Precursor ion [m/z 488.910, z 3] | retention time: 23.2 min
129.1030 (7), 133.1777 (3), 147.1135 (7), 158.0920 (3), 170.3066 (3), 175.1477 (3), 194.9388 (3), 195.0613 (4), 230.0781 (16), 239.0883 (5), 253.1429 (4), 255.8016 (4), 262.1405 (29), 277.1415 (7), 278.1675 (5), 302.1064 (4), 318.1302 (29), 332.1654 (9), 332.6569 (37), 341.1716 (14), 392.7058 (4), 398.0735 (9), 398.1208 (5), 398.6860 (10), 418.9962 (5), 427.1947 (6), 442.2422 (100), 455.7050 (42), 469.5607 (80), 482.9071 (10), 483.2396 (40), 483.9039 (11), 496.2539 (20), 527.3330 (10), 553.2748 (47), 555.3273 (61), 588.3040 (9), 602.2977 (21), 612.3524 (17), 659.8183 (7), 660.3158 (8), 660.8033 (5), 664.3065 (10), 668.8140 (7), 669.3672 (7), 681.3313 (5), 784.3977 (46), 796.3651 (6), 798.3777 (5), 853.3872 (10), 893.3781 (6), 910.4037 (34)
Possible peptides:
  REVGIGGDQGPHDK (high)
Modifications: none | Elemental formula: C60H97N21O22 | Monoisotopic mass: 1463.7117 Da | Share of listed intensity explained: 76% | Cleavages seen: 9 of 13 | From protein: DNA-binding protein RFX5 (RFX5, P48382) | Protein positions: 415-428 | Order taken from the database: R1-G4, P11-H12
Fragment assignments: y1-H2O at 129.1030, y1 at 147.1135, int(GGD) at 230.0781, y2 at 262.1405, y5++ at 277.1415, b5++ at 278.1675, y6-H2O++ at 332.1654, y6-NH3++ at 332.6569, y6++ at 341.1716, b8++ at 392.7058, y7++ at 398.6860, y8++ at 427.1947, b4 at 442.2422, y9++ at 455.7050, precursor-H2O+++ at 482.9071, precursor-NH3+++ at 483.2396, y4 at 496.2539, a5 at 527.3330, y5 at 553.2748, b5 at 555.3273, b12++ at 602.2977, b6 at 612.3524, b13++ at 659.8183, b13++ iso1 at 660.3158, y6-NH3 at 664.3065, b7 at 669.3672, y6 at 681.3313, b8 at 784.3977, y7 at 796.3651, y8 at 853.3872, y9-NH3 at 893.3781, y9 at 910.4037

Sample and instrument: The material is from Homo sapiens. Precursor fragmentation: HCD.